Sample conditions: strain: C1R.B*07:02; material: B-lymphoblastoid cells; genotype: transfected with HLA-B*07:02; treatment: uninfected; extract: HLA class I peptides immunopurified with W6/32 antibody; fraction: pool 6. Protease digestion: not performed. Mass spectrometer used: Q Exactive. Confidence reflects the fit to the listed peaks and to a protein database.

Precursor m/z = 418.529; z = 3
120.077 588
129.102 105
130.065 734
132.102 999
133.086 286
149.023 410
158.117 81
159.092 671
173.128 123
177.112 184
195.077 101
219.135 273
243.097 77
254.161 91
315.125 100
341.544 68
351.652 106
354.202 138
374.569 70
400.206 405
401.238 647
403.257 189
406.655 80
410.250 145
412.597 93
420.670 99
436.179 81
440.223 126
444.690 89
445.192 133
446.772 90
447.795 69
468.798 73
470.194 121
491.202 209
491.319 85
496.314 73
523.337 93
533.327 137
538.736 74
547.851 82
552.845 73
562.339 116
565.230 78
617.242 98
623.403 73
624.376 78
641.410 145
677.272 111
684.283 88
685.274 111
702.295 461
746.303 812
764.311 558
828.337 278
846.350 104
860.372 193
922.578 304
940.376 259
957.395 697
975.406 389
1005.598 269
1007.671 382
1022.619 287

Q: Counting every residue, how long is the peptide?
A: 10 amino acid residues.

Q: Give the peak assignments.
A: 132.10 is y1 | 702.30 is b6 | 351.65 is b6^2 | 444.69 is b7^2 | 975.41 is b8 | 195.08 is b2-17 | 684.28 is b6-18 | 685.27 is b6-17 | 436.18 is b7-17^2 | 957.40 is b8-18 | 491.20 is int HTDH | 159.09 is immonium W

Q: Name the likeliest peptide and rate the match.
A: NPHTDHWSFL
Match probability: 99%
Also possible: none close

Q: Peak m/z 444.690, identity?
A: At m/z 444.690 the ion is b7^2, which denotes the first 7 residues (NPHTDHW), charge 2+.

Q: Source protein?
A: Influenza virus NS1A-binding protein (IVNS1ABP, Q9Y6Y0), residues 389 to 398.